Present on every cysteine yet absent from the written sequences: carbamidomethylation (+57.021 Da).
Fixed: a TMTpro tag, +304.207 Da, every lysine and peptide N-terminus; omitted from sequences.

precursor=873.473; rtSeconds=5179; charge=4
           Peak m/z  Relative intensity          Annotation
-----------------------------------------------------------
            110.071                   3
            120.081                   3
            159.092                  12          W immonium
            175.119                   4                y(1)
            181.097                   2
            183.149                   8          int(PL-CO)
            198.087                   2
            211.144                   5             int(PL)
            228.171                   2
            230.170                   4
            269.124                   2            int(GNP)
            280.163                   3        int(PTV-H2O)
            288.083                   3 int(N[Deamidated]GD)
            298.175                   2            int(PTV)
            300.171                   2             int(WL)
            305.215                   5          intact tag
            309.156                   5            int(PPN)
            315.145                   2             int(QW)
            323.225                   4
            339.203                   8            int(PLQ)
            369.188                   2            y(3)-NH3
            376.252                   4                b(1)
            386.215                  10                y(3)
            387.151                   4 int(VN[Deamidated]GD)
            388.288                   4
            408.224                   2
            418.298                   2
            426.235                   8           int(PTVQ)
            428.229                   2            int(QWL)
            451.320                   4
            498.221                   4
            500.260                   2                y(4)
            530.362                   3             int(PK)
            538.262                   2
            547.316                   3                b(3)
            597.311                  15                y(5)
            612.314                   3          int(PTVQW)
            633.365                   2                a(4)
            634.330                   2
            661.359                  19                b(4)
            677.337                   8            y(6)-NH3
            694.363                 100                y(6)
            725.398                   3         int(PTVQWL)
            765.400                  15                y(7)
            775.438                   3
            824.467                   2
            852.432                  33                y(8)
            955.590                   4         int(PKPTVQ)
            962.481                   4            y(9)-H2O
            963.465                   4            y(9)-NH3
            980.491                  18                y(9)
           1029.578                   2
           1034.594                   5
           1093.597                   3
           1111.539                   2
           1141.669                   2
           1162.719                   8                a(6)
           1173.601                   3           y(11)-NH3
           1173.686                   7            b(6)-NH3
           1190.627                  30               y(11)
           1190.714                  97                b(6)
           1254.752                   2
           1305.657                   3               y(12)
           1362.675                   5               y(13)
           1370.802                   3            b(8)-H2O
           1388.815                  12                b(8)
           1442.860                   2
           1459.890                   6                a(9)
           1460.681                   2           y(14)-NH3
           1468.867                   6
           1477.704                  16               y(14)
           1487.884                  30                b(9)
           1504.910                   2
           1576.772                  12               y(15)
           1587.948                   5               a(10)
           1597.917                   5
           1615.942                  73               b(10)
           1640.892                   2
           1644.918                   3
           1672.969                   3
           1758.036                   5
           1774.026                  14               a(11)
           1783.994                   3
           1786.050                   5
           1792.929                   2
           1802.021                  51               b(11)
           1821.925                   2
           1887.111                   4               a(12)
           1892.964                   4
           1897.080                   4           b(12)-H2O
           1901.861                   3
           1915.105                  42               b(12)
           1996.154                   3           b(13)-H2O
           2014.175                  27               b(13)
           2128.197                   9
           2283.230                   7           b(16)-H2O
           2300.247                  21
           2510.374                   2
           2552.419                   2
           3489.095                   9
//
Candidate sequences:
* ANGNPKPTVQWLVN[Deamidated]GDPLQSAPPNPNR [99%]
Chemical formula: C142[13C]14H246N40[15N]4O46 | Calculated mass: 3489.8614 Da | Share of listed intensity explained: 84% | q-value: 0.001 | Protein match: Neurofascin (Nfasc, P97685) | Protein's organism: Rattus norvegicus | Precursor neutral mass: 3489.863 Da

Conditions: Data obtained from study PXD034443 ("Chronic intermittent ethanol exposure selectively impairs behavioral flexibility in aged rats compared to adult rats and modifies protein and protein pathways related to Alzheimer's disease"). Origin (species): Rattus norvegicus. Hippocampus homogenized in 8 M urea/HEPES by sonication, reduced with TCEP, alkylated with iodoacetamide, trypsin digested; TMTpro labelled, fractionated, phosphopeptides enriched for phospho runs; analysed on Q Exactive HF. Peptides were generated by digestion with trypsin. Tandem mass spectra were obtained on Q Exactive HF.